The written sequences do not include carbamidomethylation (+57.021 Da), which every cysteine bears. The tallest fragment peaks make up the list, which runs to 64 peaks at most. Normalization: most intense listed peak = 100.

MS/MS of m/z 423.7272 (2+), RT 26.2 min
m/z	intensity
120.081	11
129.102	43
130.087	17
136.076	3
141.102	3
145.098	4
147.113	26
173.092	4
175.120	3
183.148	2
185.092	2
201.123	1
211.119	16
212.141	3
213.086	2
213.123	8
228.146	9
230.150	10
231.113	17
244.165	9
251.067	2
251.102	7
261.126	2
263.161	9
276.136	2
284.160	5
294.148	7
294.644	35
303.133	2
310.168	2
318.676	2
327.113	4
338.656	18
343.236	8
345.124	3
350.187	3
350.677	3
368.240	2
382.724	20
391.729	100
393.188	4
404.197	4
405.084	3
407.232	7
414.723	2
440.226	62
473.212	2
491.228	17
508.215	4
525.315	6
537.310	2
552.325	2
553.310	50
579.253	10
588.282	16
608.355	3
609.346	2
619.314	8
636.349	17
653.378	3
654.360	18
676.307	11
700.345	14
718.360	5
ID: ARPDIM[Oxidation]K
Confidence: probable
Other contenders: none in contention
Chemical formula: C35H63N11O11S; Theoretical neutral mass: 845.4429 Da; Explained intensity: 58%; Bond coverage: 4 of 6; Measured neutral mass: 845.440 Da
Matched peaks:
y(1)-18	129.102
y(1)-17	130.087
y(1)	147.113
b(2)-17	211.119
b(2)	228.146
y(2)-64	230.150
y(2)-18	276.136
y(2)	294.148
y(3)-64	343.236
b(6)^2	350.677
precursor-64^2	391.729
y(3)	407.232
precursor-18^2	414.723
b(4)	440.226
a(5)	525.315
b(5)	553.310
y(5)	619.314
b(6)-64	636.349
b(6)	700.345

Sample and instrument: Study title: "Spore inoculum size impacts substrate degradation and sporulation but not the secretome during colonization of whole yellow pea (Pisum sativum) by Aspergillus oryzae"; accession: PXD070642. Species in the dataset: Lathyrus oleraceus and Aspergillus oryzae RIB40. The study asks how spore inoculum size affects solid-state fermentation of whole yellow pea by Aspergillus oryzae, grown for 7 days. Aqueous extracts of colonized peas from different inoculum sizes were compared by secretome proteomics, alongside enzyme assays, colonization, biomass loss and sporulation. Enzymatic digestion was performed using trypsin. The experiment used Orbitrap Exploris 480 as its mass spectrometer.